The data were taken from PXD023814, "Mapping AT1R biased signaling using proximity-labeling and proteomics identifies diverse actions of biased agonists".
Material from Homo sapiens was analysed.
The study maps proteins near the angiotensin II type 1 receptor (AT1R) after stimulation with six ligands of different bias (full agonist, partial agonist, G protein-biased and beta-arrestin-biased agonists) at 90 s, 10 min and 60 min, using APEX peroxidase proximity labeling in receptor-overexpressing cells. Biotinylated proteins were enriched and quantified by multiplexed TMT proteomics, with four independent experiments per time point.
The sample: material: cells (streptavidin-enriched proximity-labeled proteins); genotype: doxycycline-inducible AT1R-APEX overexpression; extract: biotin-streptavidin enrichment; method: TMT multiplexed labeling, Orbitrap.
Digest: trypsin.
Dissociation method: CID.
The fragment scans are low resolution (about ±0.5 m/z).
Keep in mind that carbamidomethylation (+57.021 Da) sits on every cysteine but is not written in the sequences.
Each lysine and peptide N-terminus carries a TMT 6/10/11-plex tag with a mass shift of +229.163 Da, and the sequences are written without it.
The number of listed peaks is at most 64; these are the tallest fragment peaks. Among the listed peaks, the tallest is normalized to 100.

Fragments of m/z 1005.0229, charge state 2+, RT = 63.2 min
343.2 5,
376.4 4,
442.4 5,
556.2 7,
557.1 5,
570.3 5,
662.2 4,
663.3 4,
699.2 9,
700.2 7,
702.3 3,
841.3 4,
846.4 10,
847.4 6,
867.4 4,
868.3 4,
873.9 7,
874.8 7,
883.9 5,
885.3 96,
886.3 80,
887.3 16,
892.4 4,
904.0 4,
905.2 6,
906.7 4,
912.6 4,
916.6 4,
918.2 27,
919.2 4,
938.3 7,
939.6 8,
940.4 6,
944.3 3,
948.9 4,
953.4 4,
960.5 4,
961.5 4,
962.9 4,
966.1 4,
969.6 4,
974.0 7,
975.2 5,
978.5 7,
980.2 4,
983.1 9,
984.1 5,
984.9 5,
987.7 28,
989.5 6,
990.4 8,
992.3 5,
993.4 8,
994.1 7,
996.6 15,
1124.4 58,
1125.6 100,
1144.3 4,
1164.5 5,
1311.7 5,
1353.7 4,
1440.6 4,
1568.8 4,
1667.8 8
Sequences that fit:
- IVQEFYDPMTPVNAR: confident, 99%
Share of listed intensity explained: 28%
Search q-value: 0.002
Observed mass: 2008.031 Da
Fragment matches:
y(8) 885.3
b(7) 1124.4
b(5) 846.4
b(4) 699.2
y(5) 556.2
b(5) 13C 847.4
b(3) 570.3
b(1) 343.2
y(8)-NH3 868.3